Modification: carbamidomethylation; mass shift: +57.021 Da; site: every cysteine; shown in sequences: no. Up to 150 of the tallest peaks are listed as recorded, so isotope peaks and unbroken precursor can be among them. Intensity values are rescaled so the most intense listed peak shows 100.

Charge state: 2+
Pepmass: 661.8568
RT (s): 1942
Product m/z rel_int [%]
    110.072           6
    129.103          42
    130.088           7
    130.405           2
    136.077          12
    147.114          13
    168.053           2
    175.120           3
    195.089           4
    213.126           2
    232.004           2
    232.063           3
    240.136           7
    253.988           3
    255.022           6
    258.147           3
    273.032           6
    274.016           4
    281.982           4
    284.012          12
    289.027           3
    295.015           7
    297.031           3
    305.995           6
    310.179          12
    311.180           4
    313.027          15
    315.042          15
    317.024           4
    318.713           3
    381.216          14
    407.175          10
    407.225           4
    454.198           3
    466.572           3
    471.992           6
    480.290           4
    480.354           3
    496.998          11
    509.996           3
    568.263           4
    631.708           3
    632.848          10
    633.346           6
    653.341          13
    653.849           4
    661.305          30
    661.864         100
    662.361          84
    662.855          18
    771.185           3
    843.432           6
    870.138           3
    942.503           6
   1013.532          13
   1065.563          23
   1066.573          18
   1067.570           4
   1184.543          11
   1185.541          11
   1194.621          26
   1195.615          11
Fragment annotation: 147.114 (y1 +K); 310.179 (y2 +Y); 381.216 (y3 +A); 480.290 (y4 +V); 1065.563 (y10); 1194.621 (y11 +E); 258.147 (b2 +KE); 843.432 (b8); 942.503 (b9 +V); 1013.532 (b10 +A); 129.103 (y1-H2O); 130.088 (y1-NH3); 240.136 (b2-H2O); 653.341 (parent-NH3 2+); 136.077 (Imm-Y); 311.180 (y2 13C); 1066.573 (y10 13C); 1067.570 (y10 13C2); 1195.615 (y11 13C)
Proposed peptide: KEAAENSLVAYK [highly likely, 90%]
PTMs: none | Chemical formula: C58H95N15O20 | Mass error: +8.5 ppm | Share of listed intensity explained: 35% | Measured neutral mass: 1321.699 Da

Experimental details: Species of origin: Homo sapiens. Fragmentation was carried out by HCD.